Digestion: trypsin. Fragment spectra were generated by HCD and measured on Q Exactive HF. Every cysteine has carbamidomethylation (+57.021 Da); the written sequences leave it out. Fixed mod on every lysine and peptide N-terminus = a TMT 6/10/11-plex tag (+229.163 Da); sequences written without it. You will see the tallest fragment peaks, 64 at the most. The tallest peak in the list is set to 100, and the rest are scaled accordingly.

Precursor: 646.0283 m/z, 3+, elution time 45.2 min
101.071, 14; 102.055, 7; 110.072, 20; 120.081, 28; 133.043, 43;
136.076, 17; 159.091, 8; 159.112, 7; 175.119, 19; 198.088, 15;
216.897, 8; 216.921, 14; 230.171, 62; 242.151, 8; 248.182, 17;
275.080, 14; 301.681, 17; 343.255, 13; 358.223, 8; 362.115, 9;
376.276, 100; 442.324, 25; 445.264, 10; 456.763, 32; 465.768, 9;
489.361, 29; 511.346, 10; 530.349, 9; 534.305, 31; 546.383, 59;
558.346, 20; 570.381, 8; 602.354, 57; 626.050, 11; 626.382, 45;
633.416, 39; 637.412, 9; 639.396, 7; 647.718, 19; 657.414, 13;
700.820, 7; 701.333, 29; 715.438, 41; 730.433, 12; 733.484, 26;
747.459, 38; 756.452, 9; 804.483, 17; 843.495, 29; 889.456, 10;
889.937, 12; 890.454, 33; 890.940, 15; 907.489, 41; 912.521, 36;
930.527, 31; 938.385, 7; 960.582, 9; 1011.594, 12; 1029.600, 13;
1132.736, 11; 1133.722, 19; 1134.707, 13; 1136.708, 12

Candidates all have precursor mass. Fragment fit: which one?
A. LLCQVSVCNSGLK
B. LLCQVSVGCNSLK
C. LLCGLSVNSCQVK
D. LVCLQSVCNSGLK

Final answer: D, LVCLQSVCNSGLK.

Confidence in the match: highly likely
Matched peaks: 101.071 = imm Q | 133.043 = imm C(cam) | 230.171 = intact tag | 242.151 = int LQ | 275.080 = int CN | 343.255 = b1+ | 362.115 = int CNS | 376.276 = y1+ | 442.324 = b2+ | 489.361 = y2+ | 546.383 = y3+ | 602.354 = b3+ | 633.416 = y4+ | 715.438 = b4+ | 730.433 = y5-NH3+ | 747.459 = y5+ | 843.495 = b5+ | 890.454 = y6-NH3+ | 907.489 = y6+ | 912.521 = b6-H2O+ | 930.527 = b6+ | 1011.594 = b7-H2O+ | 1029.600 = b7+